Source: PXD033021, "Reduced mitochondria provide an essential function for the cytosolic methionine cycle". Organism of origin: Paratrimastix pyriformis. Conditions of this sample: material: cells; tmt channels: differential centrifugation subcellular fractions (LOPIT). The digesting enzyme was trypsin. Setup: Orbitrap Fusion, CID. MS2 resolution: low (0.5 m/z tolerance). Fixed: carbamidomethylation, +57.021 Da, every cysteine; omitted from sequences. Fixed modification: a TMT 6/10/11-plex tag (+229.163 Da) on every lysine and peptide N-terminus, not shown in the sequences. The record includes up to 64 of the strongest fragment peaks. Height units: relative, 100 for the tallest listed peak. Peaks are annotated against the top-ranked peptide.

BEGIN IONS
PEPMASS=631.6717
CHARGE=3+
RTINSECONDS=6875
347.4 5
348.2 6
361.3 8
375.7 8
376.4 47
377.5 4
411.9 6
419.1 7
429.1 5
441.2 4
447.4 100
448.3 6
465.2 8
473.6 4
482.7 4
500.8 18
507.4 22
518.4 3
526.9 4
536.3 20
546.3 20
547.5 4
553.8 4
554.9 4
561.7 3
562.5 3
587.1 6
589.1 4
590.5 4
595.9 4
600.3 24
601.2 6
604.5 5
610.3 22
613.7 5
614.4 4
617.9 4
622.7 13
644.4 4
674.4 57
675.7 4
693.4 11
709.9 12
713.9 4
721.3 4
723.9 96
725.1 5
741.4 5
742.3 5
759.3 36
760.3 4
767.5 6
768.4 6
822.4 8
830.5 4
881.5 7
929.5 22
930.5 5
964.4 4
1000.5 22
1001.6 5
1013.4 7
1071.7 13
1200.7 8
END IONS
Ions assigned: 376.4 y1 +K | 447.4 y2 +A | 546.3 y3 +V | 693.4 y4 +M(ox) | 822.4 y5 +E | 482.7 y7(2+) +AA | 361.3 b1 +M | 644.4 b3 +PW | 830.5 b5 +EG | 929.5 b6 +V | 1000.5 b7 +A | 500.8 b7(2+) | 1071.7 b8 +A | 536.3 b8(2+) | 1200.7 b9 +E | 674.4 b10(2+) +M(ox) | 723.9 b11(2+) +V | 759.3 b12(2+) +A | 377.5 y1 13C | 448.3 y2 13C | 547.5 y3 13C | 930.5 b6 13C | 1001.6 b7 13C
Peptide matches:
#1 MPWEGVAAEM(ox)VAK - very high
Modified residues: oxidation on M10
Precursor error: -0.5 ppm
From protein: Histidine ammonia-lyase (PAPYR_117, A0ABQ8UWS1)
Precursor neutral mass: 1891.993 Da
Order not shown by the fragments: P2-W3, E4-G5